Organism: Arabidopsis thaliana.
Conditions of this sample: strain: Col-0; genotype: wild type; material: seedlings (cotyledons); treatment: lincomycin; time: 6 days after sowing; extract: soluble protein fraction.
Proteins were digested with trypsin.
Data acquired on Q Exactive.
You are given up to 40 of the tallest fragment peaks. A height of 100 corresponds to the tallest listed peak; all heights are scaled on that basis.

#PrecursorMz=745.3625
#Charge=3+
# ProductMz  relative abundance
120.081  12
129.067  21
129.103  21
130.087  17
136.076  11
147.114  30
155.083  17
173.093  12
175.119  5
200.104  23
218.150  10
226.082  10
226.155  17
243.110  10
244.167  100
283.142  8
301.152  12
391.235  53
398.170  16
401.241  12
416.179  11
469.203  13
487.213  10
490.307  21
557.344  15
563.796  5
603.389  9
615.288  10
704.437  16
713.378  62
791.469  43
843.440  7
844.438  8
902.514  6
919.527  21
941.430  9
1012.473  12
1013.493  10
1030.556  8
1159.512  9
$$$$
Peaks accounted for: 147.11: y1, 244.17: y2, 391.24: y3, 490.31: y4, 603.39: y5, 704.44: y6, 791.47: y7, 919.53: y8, 129.07: b2, 200.10: b3, 301.15: b4, 416.18: b5, 487.21: b6, 129.10: y1-18, 130.09: y1-17, 226.16: y2-18, 1030.56: y9-17, 283.14: b4-18, 398.17: b5-18, 469.20: b6-18, 155.08: int AT-18, 173.09: int AT, 243.11: int QN, 401.24: int STIV, 120.08: imm F
Possible peptides:
1. GAATDAQNGGTENQQSTIVFPK, 0.99
Mods: none
Monoisotopic mass: 2233.0611 Da
Intensity explained: 74%
Observed mass: 2233.066 Da
Residues the ladder does not order: G1-A2, Q7-Q14